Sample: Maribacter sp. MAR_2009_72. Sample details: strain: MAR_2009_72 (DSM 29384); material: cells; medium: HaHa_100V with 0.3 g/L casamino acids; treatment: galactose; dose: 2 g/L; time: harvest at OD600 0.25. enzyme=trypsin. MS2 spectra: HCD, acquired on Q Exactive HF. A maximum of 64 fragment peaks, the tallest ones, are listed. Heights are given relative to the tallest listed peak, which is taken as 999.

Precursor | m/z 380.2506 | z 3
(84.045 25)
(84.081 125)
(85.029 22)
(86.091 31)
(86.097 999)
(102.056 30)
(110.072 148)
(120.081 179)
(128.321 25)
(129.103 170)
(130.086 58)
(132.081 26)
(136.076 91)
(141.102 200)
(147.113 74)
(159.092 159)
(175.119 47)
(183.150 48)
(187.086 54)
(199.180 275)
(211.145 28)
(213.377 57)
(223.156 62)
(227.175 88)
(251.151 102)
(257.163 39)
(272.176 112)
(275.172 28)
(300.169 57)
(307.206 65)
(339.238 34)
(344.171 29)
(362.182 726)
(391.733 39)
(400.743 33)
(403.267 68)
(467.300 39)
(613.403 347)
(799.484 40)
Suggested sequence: LLLWPIKQK (secure, 99%)
Chemical formula: C57H95N13O11 | Calculated monoisotopic mass: 1137.7274 Da | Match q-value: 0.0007 | Neutral mass: 1137.730 Da
Matched peaks: 147.113 (y1) | 275.172 (y2) | 403.267 (y3) | 613.403 (y5) | 307.206 (y5++) | 799.484 (y6) | 227.175 (b2) | 129.103 (y1-H2O) | 130.086 (y1-NH3) | 257.163 (y2-H2O) | 391.733 (y6-NH3++) | 199.180 (a2) | 183.150 (int(PI-CO)) | 211.145 (int(PI)) | 272.176 (int(LW-CO)) | 300.169 (int(LW)) | 339.238 (int(PIK)) | 467.300 (int(PIKQ)) | 84.045 (immonium Q-NH3) | 84.081 (immonium K-NH3) | 86.097 (immonium L/I) | 159.092 (immonium W)